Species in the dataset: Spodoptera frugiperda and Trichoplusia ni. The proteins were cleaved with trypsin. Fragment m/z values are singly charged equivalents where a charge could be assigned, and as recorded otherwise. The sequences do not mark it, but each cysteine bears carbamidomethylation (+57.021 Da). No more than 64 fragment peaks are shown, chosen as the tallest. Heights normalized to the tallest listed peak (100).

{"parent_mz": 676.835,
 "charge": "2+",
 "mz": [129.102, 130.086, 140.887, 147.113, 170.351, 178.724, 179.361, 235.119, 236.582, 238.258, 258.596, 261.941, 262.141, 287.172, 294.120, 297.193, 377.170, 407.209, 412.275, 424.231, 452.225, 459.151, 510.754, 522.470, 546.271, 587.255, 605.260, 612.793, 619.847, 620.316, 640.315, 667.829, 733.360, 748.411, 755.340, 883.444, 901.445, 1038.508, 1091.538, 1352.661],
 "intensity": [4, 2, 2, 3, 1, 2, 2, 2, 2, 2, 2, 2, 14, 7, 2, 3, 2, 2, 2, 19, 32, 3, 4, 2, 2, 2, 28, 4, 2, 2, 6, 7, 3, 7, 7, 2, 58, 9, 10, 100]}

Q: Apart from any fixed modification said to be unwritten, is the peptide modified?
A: No, none to report.

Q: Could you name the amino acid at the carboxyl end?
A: Lysine, i.e. K.

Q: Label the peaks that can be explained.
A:
y_1-H2O: 129.102
y_1-NH3: 130.086
y_1: 147.113
int(HP): 235.119
y_2: 262.141
int(PAK): 297.193
y_3: 377.170
a_5: 424.231
b_5: 452.225
y_9-H2O²⁺: 510.754
b_11²⁺: 546.271
y_5-H2O: 587.255
y_5: 605.260
b_7: 620.316
int(PAKPMD): 640.315
precursor-H2O²⁺: 667.829
y_6: 733.360
b_8: 748.411
y_8-H2O: 883.444
y_8: 901.445
y_9: 1038.508
b_11: 1091.538
precursor: 1352.661

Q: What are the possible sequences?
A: SGGIHPAKPMDDK
Match confidence: 0.99

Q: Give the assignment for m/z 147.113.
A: m/z 147.113 represents y_1, namely the last residue (K), charge 1+.

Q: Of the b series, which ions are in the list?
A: b5, b7, b8 and b11.